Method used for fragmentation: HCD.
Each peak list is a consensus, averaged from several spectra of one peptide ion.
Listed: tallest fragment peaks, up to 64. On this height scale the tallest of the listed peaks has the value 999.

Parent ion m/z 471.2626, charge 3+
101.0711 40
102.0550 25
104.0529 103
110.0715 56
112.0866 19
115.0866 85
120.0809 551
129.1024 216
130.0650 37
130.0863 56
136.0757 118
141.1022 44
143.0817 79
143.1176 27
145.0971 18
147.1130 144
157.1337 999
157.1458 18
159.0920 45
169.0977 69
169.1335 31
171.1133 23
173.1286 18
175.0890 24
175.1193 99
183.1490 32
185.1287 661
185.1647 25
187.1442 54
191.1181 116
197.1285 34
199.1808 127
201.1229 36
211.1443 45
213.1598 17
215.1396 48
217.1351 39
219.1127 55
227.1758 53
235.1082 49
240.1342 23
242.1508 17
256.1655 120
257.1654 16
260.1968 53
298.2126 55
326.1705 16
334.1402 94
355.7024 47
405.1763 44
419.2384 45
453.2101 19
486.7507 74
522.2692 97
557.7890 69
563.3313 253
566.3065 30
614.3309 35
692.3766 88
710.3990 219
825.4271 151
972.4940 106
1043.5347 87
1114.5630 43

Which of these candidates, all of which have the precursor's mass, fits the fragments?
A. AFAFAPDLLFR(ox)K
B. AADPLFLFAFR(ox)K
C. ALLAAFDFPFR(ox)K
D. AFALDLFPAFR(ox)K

Option C. Match counts for b and y ions: 2 for A, 2 for B, 14 for C and 2 for D.

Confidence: 0.99
Peak annotations: a2 at 157.1337, b2 at 185.1287, imm. F at 120.0809, y4 at 563.3313, y5 at 710.3990, y1-H2O at 129.1024, y6 at 825.4271, y1 at 147.1130, int(LL-CO) at 199.1808, int(LAA) at 256.1655, int(AF-CO) at 191.1181, y7 at 972.4940, y8++ at 522.2692, int(AFD) at 334.1402, y8 at 1043.5347, int(AA-CO) at 115.0866, int(AA) at 143.0817, y7++ at 486.7507, y9++ at 557.7890, y1-NH3 at 130.0863, int(AF) at 219.1127, b3 at 298.2126, int(LL) at 227.1758, y5++ at 355.7024, int(AAFD) at 405.1763, y9 at 1114.5630, y10++ at 614.3309, int(LAA) M+1 at 257.1654